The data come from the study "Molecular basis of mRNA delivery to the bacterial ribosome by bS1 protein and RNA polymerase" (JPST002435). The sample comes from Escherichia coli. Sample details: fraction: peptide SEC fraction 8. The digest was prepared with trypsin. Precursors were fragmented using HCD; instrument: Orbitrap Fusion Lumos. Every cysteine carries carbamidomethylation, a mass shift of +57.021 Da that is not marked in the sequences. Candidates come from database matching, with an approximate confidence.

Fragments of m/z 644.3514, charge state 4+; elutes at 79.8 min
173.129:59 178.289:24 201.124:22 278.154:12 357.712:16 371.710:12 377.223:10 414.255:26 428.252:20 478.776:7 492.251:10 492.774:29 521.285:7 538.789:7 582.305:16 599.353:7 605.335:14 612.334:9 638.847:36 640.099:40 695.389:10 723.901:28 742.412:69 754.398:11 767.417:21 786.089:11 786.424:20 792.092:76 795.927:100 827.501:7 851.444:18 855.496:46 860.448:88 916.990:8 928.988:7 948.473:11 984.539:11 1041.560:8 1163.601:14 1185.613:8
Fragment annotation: 278.154 (y2 +MK), 377.223 (y3 +V), 492.251 (y4 +D), 605.335 (y5 +I), 948.473 (y8 +DDI), 538.789 (y9(2+) +K), 1163.601 (y10 +S), 582.305 (y10(2+)), 638.847 (y11(2+) +L), 695.389 (y12(2+) +I), 723.901 (y13(2+) +G), 767.417 (y14(2+) +S), 795.927 (y15(2+) +G), 860.448 (y16(2+) +E), 916.990 (y17(2+) +I), 754.398 (y20(3+) +REE(me)), 792.092 (y21(3+) +L), 201.124 (b2 +SL), 599.353 (b5 +LRE), 742.412 (b6 +E(me)), 371.710 (b6(2+)), 855.496 (b7 +I), 428.252 (b7(2+)), 984.539 (b8 +E), 492.774 (b8(2+)), 1041.560 (b9 +G), 521.285 (b9(2+)), 1185.613 (b11 +SG), 928.988 (b17(2+)), 851.444 (y16-H2O(2+)), 173.129 (a2), 827.501 (a7), 640.099 (p-NH3(4+))
Putative peptide: SLLREE(me)IEGSGILSKDDIIDVMK, 75%; or SLLRE(me)EIEGSGILSKDDIIDVMK, 10%; or SLLR(me)EEIEGSGILSKDDIIDVMK, 5%
The site of the modification is ambiguous.
Source protein: DNA-directed RNA polymerase subunit beta (rpoB, P0A8V4) | Protein positions: 408-430 | Protein's organism: Escherichia coli